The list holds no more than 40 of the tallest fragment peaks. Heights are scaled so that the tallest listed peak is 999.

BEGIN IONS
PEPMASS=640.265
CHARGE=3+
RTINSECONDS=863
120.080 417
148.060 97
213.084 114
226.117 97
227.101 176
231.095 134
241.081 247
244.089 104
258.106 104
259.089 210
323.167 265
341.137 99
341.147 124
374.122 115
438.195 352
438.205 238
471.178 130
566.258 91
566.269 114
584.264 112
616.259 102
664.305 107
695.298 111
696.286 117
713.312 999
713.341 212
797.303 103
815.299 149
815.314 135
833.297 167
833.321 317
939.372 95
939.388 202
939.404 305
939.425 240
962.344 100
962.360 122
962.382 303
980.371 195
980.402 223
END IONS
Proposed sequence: EEETETNFPEPPQDQE, probability 0.90
Modified residues: none
Molecular formula: C80H115N19O36
Intensity explained: 69%
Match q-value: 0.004
Neutral mass: 1917.773 Da
Stretches of unproven order: E3-N7, P9-E10, P12-Q15
Ion assignments: 148.060 y1, 616.259 y5, 713.312 y6, 939.404 y8, 259.089 b2, 833.321 b7, 980.371 b8, 258.106 y2-H2O, 374.122 y3-NH3, 695.298 y6-H2O, 696.286 y6-NH3, 241.081 b2-H2O, 471.178 b4-H2O, 815.299 b7-H2O, 962.382 b8-H2O, 231.095 a2, 226.117 int PQ, 227.101 int PE, 244.089 int QD, 323.167 int PPQ, 341.147 int PQD, 438.195 int PPQD, 566.258 int PPQDQ, 120.080 Imm-F

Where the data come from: Sample species: Homo sapiens. Recorded for this sample: run type: fraction series; strain: IHW09004; material: HLA-homozygous B lymphoblastoid cells; medium: RPMI with 15% fetal bovine serum and sodium pyruvate; extract: HLA-DQ-bound peptides (SPVL3 antibody affinity eluate); fraction: RP-HPLC fraction 18. No enzymatic digestion preceded the measurement of these peptides. Acquisition was done on TripleTOF 5600.